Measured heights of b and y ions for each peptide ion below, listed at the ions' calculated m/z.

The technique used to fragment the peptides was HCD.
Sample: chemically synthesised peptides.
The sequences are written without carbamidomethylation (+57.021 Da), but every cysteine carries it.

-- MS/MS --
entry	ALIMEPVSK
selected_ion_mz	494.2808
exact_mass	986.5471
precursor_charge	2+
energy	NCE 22
ProductMz | Abund | Annotation
147.113 | 3 | y1
185.128 | 66 | b2
234.145 | 3 | y2
298.213 | 26 | b3
402.220 | 78 | y7(2+)
429.253 | 3 | b4
430.266 | 13 | y4
458.762 | 7 | y8(2+)
558.296 | 3 | b5
559.309 | 28 | y5
690.349 | 96 | y6
803.433 | 100 | y7
916.517 | 1 | y8

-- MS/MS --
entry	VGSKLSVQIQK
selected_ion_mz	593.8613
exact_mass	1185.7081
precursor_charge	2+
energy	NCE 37
ProductMz | Abund | Annotation
147.113 | 54 | y1
157.097 | 33 | b2
244.129 | 9 | b3
275.171 | 55 | y2
336.208 | 1 | b7(2+)
372.224 | 17 | b4
388.255 | 49 | y3
400.237 | 10 | b8(2+)
472.300 | 16 | y8(2+)
485.308 | 38 | b5
515.816 | 6 | y9(2+)
516.314 | 29 | y4
544.327 | 19 | y10(2+)
572.340 | 24 | b6
615.382 | 24 | y5
671.409 | 36 | b7
702.414 | 100 | y6
799.467 | 50 | b8
815.499 | 85 | y7
912.551 | 14 | b9
943.594 | 10 | y8
1030.625 | 7 | y9
1040.610 | 2 | b10
1087.647 | 9 | y10

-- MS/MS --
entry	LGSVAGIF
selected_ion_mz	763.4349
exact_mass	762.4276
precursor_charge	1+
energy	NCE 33
ProductMz | Abund | Annotation
166.086 | 11 | y1
171.113 | 50 | b2
258.145 | 100 | b3
279.170 | 31 | y2
336.192 | 15 | y3
357.213 | 28 | b4
407.229 | 22 | y4
428.250 | 43 | b5
485.272 | 70 | b6
598.356 | 31 | b7

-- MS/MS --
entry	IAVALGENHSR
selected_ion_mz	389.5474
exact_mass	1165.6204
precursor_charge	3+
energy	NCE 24
ProductMz | Abund | Annotation
175.119 | 7 | y1
185.128 | 60 | b2
257.130 | 3 | y4(2+)
262.151 | 9 | y2
284.197 | 10 | b3
321.651 | 3 | y5(2+)
350.162 | 42 | y6(2+)
355.234 | 5 | b4
399.210 | 6 | y3
406.704 | 81 | y7(2+)
442.223 | 100 | y8(2+)
491.757 | 60 | y9(2+)
513.253 | 17 | y4
527.275 | 38 | y10(2+)
642.295 | 12 | y5
699.317 | 93 | y6
812.401 | 41 | y7
883.438 | 33 | y8

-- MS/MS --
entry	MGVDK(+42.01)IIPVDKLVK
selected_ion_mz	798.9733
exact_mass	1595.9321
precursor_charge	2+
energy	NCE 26
ProductMz | Abund | Annotation
147.113 | 9 | y1
189.069 | 3 | b2
246.181 | 6 | y2
288.138 | 3 | b3
359.265 | 2 | y3
403.165 | 7 | b4
487.360 | 7 | y4
573.270 | 22 | b5
597.895 | 12 | y10(2+)
655.408 | 25 | y11(2+)
676.386 | 10 | b12(2+)
686.354 | 31 | b6
704.942 | 12 | y12(2+)
733.453 | 10 | y13(2+)
798.508 | 100 | y7
911.592 | 54 | y8
995.559 | 2 | b9
1024.677 | 27 | y9
1194.782 | 7 | y10
1309.809 | 10 | y11
1351.765 | 8 | b12
1450.834 | 10 | b13

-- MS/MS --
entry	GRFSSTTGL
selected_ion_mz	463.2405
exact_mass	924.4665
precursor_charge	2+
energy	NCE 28
ProductMz | Abund | Annotation
132.102 | 58 | y1
189.123 | 100 | y2
214.130 | 3 | b2
290.171 | 17 | y3
361.198 | 2 | b3
369.182 | 3 | b7(2+)
434.730 | 6 | y8(2+)
448.230 | 7 | b4
535.262 | 13 | b5
636.310 | 42 | b6
737.358 | 82 | b7
794.379 | 83 | b8

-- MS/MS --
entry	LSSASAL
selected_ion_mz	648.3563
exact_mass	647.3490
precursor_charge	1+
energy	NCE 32
ProductMz | Abund | Annotation
132.102 | 29 | y1
201.123 | 100 | b2
203.139 | 60 | y2
288.155 | 62 | b3
290.171 | 48 | y3
359.193 | 52 | b4
361.208 | 15 | y4
446.225 | 40 | b5
448.240 | 12 | y5
517.262 | 65 | b6
535.272 | 15 | y6

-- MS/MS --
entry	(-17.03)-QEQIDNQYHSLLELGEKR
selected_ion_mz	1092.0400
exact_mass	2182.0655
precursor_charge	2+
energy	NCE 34
ProductMz | Abund | Annotation
175.119 | 40 | y1
241.082 | 12 | b2
303.214 | 39 | y2
369.140 | 100 | b3
432.257 | 4 | y3
482.225 | 28 | b4
489.278 | 31 | y4
591.336 | 9 | y10(2+)
597.251 | 16 | b5
602.362 | 43 | y5
672.867 | 5 | y11(2+)
711.294 | 9 | b6
731.405 | 28 | y6
736.896 | 3 | y12(2+)
793.918 | 21 | y13(2+)
839.353 | 26 | b7
844.489 | 33 | y7
851.431 | 12 | y14(2+)
907.973 | 4 | y15(2+)
957.573 | 26 | y8
972.003 | 5 | y16(2+)
1002.416 | 10 | b8
1044.605 | 86 | y9
1139.475 | 14 | b9
1181.664 | 81 | y10
1226.507 | 12 | b10
1339.591 | 4 | b11
1344.727 | 39 | y11
1452.675 | 6 | b12
1472.786 | 8 | y12
1581.718 | 6 | b13
1586.828 | 8 | y13
1694.802 | 3 | b14
1701.855 | 10 | y14

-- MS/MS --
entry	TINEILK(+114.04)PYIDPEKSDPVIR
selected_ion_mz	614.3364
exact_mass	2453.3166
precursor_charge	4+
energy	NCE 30
ProductMz | Abund | Annotation
175.119 | 6 | y1
215.139 | 14 | b2
329.182 | 4 | b3
407.743 | 3 | y7(2+)
458.225 | 10 | b4
472.264 | 2 | y8(2+)
484.324 | 31 | y4
510.272 | 12 | y13(3+)
520.790 | 29 | y9(2+)
571.309 | 9 | b5
578.304 | 9 | y10(2+)
590.984 | 6 | y14(3+)
599.351 | 3 | y5
628.679 | 3 | y15(3+)
634.846 | 9 | y11(2+)
666.374 | 6 | y16(3+)
684.393 | 4 | b6
686.383 | 7 | y6
709.388 | 4 | y17(3+)
716.378 | 12 | y12(2+)
747.402 | 4 | y18(3+)
764.904 | 100 | y13(2+)
814.478 | 5 | y7
885.973 | 14 | y14(2+)
942.515 | 11 | y15(2+)
943.521 | 7 | y8
999.057 | 5 | y16(2+)
1040.573 | 16 | y9
1155.600 | 5 | y10

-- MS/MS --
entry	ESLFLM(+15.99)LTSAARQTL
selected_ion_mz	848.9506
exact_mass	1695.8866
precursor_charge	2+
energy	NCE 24
ProductMz | Abund | Annotation
132.102 | 4 | y1
217.082 | 9 | b2
233.150 | 16 | y2
330.166 | 36 | b3
361.208 | 16 | y3
477.234 | 29 | b4
517.309 | 57 | y4
554.295 | 7 | y10(2+)
588.346 | 54 | y5
590.318 | 26 | b5
610.837 | 15 | y11(2+)
659.383 | 41 | y6
668.850 | 8 | b12(2+)
684.371 | 21 | y12(2+)
732.879 | 22 | b13(2+)
737.354 | 24 | b6
740.913 | 17 | y13(2+)
746.416 | 87 | y7
783.403 | 48 | b14(2+)
784.429 | 2 | y14(2+)
847.463 | 100 | y8
850.438 | 20 | b7
951.486 | 13 | b8
960.547 | 67 | y9
1038.518 | 3 | b9
1107.583 | 77 | y10
1109.555 | 4 | b10
1180.592 | 8 | b11
1220.667 | 49 | y11
1336.693 | 16 | b12
1367.735 | 19 | y12
1464.752 | 8 | b13
1480.819 | 2 | y13

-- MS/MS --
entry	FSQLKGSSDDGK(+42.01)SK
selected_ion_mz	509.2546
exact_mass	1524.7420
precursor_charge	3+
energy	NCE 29
ProductMz | Abund | Annotation
147.113 | 25 | y1
234.145 | 23 | y2
302.676 | 9 | b5(2+)
331.187 | 3 | b6(2+)
374.703 | 3 | b7(2+)
389.682 | 4 | y7(2+)
404.250 | 14 | y3
461.272 | 100 | y4
576.299 | 79 | y5
604.345 | 22 | b5
661.367 | 25 | b6
691.326 | 70 | y6
748.399 | 16 | b7
778.358 | 48 | y7
865.390 | 27 | y8
922.411 | 32 | y9
950.458 | 4 | b9